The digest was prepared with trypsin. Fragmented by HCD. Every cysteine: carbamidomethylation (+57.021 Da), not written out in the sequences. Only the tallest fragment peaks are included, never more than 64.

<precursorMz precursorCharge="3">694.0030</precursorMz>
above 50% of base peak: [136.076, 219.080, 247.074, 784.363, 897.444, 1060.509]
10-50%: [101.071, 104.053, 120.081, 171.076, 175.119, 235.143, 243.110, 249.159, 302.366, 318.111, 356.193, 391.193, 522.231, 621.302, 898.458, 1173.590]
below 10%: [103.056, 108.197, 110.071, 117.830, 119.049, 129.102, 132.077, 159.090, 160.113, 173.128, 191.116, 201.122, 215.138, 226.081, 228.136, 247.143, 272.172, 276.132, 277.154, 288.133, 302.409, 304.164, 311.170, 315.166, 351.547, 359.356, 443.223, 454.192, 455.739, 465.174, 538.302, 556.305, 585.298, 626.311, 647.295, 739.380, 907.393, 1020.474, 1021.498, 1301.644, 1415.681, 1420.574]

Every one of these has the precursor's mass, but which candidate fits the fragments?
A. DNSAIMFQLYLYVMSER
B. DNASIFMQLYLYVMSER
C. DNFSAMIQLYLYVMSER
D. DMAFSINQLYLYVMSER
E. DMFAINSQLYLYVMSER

D; DMAFSINQLYLYVMSER.

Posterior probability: 0.99
Fragment matches: Imm-Q at 101.071, Imm-M at 104.053, Imm-F at 120.081, Imm-Y at 136.076, SI-CO internal at 173.128, y1+ at 175.119, SI internal at 201.122, a2+ at 219.080, IN internal at 228.136, NQ internal at 243.110, b2+ at 247.074, LY-CO internal at 249.159, LY internal at 277.154, y2+ at 304.164, SIN internal at 315.166, b3+ at 318.111, INQ internal at 356.193, y3+ at 391.193, SINQ internal at 443.223, b4+ at 465.174, y4+ at 522.231, y5+ at 621.302, b6-H2O+ at 647.295, y6+ at 784.363, y7+ at 897.444, y7+ iso1 at 898.458, b8+ at 907.393, b9+ at 1020.474, y8+ at 1060.509, y9+ at 1173.590, y10+ at 1301.644, y11+ at 1415.681